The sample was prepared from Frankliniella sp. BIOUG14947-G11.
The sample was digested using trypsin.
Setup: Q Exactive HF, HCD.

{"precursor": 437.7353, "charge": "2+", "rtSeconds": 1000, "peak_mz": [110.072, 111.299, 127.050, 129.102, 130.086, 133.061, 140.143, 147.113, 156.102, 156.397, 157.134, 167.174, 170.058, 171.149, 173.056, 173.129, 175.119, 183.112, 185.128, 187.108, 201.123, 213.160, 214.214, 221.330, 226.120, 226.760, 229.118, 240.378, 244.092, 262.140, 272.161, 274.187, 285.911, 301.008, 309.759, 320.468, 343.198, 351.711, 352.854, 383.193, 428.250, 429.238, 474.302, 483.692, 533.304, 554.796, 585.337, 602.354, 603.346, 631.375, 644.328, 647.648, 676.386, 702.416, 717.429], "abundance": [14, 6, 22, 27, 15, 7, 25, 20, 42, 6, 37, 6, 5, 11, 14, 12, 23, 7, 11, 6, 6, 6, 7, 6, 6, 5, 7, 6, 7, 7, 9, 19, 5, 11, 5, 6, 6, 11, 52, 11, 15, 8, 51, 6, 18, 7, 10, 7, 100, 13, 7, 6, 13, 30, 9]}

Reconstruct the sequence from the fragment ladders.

At charge 2+, a precursor m/z of 437.7353 gives a neutral mass of 873.456 Da.

y series, C-terminal end first, starting from the mass of water plus a proton (19.018):
y1 175.119: +156.101 = R
y2 274.187: +99.068 = V
y? 474.302: +200.115 = a gap (could be L/I + S, or T + V, in either order)
y? 603.346: +129.044 = E
y? 702.416: +99.070 = V
From the last y ion to the intact peptide (MH+): 172.05 = a gap (could be D + G, in either order)

Combined: {172.05}VE{200.115}VR. These steps give only the mass of each gap.

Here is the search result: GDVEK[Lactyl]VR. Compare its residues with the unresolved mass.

The gap of 172.05 is GD, calculated 172.048.
The gap of 200.115 is K[Lactyl], calculated 200.116.
The peptide's calculated mass is 873.456 Da.

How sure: 90%
Labelled peaks:
175.119 → y1
274.187 → y2
474.302 → y3
603.346 → y4
702.416 → y5
351.711 → y5++
173.056 → b2
585.337 → y4-H2O
343.198 → y5-NH3++